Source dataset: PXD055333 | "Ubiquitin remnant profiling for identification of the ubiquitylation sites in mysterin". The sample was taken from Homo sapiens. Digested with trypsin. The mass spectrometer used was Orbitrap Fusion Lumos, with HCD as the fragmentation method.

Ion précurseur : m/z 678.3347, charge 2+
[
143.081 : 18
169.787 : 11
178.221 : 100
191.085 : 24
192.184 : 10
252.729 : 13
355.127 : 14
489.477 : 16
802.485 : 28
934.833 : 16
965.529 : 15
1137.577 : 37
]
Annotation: 802.485 (y6), 965.529 (y7), 1137.577 (y9), 191.085 (a2)
Candidate sequences:
1. SMGDYAQTLK(+114.04)K - 75%
2. SMGDYAQTLKK(+114.04) - 10%
The site of the modification is ambiguous.
Precursor neutral mass: 1354.655 Da